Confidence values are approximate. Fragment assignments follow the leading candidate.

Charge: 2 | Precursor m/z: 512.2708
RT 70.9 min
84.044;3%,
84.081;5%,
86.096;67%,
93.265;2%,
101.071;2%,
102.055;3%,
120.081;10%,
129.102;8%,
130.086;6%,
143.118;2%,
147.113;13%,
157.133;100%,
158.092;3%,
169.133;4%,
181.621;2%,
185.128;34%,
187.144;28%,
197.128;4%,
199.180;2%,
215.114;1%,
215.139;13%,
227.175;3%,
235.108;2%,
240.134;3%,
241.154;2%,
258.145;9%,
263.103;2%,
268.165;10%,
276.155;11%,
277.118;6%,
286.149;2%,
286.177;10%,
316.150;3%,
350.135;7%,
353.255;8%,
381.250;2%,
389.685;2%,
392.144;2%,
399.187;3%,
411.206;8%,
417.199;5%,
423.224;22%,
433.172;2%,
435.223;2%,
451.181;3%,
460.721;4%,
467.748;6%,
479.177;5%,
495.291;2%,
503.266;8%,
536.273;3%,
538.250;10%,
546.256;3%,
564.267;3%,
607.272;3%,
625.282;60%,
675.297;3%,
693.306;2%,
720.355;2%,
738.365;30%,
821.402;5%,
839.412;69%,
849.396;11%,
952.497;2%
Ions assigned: y1+ 147.11, y2+ 276.16, y3+ 423.22, y4+ 538.25, y5+ 625.28, y6+ 738.37, y7+ 839.41, y8+ 952.50, b2+ 185.13, b3+ 286.18, y1-H2O+ 129.10, y1-NH3+ 130.09, y2-H2O+ 258.15, y5-H2O+ 607.27, y6-H2O+ 720.36, y7-H2O+ 821.40, y7-H2O++ 411.21, y8-H2O++ 467.75, b3-H2O+ 268.17, b4-H2O+ 381.25, a2+ 157.13, parent-H2O++ 503.27, int. LT-CO 187.14, int. LT-H2O 197.13, int. LT 215.14, int. DF-CO 235.11, int. DF 263.10, int. FE 277.12, int. LSD 316.15, int. SDF 350.14, int. DFE 392.14, int. TLSD 417.20, int. SDFE 479.18, immonium E-H2O 84.04, immonium K-NH3 84.08, immonium L/I 86.10, immonium E 102.06, immonium F 120.08
Interpretation: ALTLSDFEK
Est. probability: 0.99
Mods: none
Formula: C46H74N10O16
Calculated monoisotopic mass: 1022.5284 Da
Precursor error: -1.3 ppm
Matched intensity: 88%
Cleavages seen: 8 of 8
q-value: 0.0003
Observed mass: 1022.527 Da
Stretches of unproven order: none

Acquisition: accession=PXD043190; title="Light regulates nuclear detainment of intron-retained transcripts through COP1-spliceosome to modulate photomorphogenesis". The sample material stems from Arabidopsis thaliana. The sample: genotype: DCS2 overexpression (YFP tag); treatment: immunoprecipitation bait DCS2 (YFP tag). Digestion was done with trypsin. Precursors were fragmented using HCD; instrument: Orbitrap Fusion.